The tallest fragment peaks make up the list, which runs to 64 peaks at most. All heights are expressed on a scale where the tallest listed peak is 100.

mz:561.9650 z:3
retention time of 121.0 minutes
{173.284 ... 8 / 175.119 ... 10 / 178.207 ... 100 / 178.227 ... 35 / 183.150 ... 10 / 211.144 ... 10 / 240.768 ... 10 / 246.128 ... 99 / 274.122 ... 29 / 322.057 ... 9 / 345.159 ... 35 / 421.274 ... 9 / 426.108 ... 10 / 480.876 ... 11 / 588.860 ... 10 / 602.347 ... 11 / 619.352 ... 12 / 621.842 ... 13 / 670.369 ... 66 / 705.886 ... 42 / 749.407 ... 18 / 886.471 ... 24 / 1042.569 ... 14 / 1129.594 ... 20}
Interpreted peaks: 175.119 -> y1 | 602.347 -> y4 | 749.407 -> y5 | 886.471 -> y6 | 1042.569 -> y8 | 1129.594 -> y9 | 621.842 -> y10^2+ | 670.369 -> y11^2+ | 705.886 -> y12^2+ | 274.122 -> b2 | 345.159 -> b3 | 246.128 -> a2 | 183.150 -> PL-28 internal | 211.144 -> PL internal
Peptide candidates: {"C(cam)LAPLSGVHFQLWR": "99%"}
Modified residues: carbamidomethylation on C1; Formula: C78H118N22O18S; Monoisotopic mass: 1682.8715 Da; Precursor error: +1.0 ppm; Share of listed intensity explained: 65%; Cleavages seen: 9 of 13; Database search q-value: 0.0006; Measured neutral mass: 1682.873 Da; Termini: one end was not made by the enzyme

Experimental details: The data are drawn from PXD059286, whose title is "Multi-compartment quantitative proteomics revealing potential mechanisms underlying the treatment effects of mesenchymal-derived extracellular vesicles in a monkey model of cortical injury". Sample organism: Macaca mulatta. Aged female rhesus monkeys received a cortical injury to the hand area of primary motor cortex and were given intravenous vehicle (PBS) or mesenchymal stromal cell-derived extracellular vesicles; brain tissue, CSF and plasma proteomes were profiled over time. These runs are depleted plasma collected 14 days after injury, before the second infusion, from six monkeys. Conditions of this sample: material: depleted plasma; health: cortical injury of primary motor cortex; time: 14 days after injury (before second infusion). The digestion used trypsin. The instrument in this experiment was Orbitrap Fusion Lumos; ions were fragmented by HCD.